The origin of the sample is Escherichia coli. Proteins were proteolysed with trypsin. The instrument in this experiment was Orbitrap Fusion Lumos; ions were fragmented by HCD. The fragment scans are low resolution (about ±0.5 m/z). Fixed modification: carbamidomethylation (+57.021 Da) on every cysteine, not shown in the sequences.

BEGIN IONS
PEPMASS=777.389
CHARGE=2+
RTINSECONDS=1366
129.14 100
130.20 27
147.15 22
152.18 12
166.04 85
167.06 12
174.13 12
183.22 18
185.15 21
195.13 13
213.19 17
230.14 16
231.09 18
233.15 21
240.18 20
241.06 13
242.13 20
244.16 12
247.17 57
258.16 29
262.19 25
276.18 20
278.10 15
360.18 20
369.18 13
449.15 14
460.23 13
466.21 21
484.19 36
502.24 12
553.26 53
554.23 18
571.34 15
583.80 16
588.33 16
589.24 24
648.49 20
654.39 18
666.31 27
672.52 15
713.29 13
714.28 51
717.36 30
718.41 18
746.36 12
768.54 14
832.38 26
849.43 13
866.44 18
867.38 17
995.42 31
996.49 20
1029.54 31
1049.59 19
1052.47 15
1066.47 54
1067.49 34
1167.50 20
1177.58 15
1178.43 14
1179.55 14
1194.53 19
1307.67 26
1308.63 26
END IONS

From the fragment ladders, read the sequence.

The precursor has m/z 777.389 and charge 2+, which gives a neutral mass of 1552.763 Da.

The y series is read from the C-terminus and starts from water plus a proton (19.018):
y1 147.15: +128.13 = K/Q
y2 262.19: +115.04 = D
y 588.33: +326.14 = tentatively Y + Y
y 717.36: +129.03 = E
y 832.38: +115.02 = D
y 995.42: +163.04 = Y
y 1066.47: +71.05 = A
y 1194.53: +128.06 = K/Q
y 1307.67: +113.14 = L/I
Between the last y ion and the whole peptide (MH+): 246.10 = a gap that may be D + M, or F + V, or M(+15.99) + V (this step gives no order)

b ions, from the N-terminus, starting at a proton (1.007):
b2 247.17: +246.16 = a gap that may be D + M, or F + V, or M(+15.99) + V (this step gives no order)
b3 360.18: +113.01 = L/I
b 1179.55: +819.37 = an unread stretch
Taking water and the last b ion from MH+ leaves 356.21 = an unread stretch

Given the precursor mass, the b ion at 1179.55 and the y ion at 588.33 break bonds that are 213.10 apart: a gap that may be G + R, or N + V (this step gives no order)
Given the precursor mass, the b ion at 1179.55 and the y ion at 262.19 break bonds that are 113.04 apart: L/I

That gives {246.16}L(K/Q)AYDE{213.10}LD(K/Q); these steps do not settle the rest. L stands for leucine or isoleucine, which have the same mass.

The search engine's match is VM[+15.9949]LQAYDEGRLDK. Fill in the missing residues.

The gap of 246.16 is VM[+15.9949], calculated 246.104.
The gap of 213.10 is GR, calculated 213.123.
Total: 1552.756 Da calculated, 1552.763 Da from the precursor.

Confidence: 0.99
Peaks accounted for:
147.15	y1+
262.19	y2+
588.33	y5+
717.36	y6+
832.38	y7+
995.42	y8+
1066.47	y9+
1194.53	y10+
1307.67	y11+
654.39	y11++
247.17	b2+
360.18	b3+
1179.55	b10+
129.14	y1-H2O+
244.16	y2-H2O+
571.34	y5-NH3+
1177.58	y10-NH3+
460.23	a4+
768.54	precursor-H2O++
718.41	y6+ M+1
996.49	y8+ M+1
1067.49	y9+ M+1
1178.43	y10-NH3+ M+1
1308.63	y11+ M+1